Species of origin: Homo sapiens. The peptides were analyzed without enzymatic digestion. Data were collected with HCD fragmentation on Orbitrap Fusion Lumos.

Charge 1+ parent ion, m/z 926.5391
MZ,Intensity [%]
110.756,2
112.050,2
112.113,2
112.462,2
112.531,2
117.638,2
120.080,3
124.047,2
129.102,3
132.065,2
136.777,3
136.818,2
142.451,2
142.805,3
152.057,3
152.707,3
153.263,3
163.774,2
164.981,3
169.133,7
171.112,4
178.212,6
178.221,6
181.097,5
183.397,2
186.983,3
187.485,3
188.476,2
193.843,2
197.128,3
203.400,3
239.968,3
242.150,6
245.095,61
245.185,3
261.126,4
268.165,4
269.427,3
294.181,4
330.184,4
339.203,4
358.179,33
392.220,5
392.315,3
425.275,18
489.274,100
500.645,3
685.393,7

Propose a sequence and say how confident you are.
GLAPVPM[+15.9949]II (confidence 99%)

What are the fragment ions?
171.112 b2; 242.150 b3; 245.185 y2; 268.165 internal APV; 294.181 internal PVP; 339.203 b4; 358.179 internal PM[+15.9949]I; 392.220 y3; 425.275 y4-64; 489.274 y4; 685.393 y6

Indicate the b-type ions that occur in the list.
b2, b3 and b4.

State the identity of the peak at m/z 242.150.
Peak m/z 242.150 -> b3: the first 3 residues (GLA), charge 1+.

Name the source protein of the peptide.
Uroporphyrinogen decarboxylase (UROD, P06132), residues 252 to 260.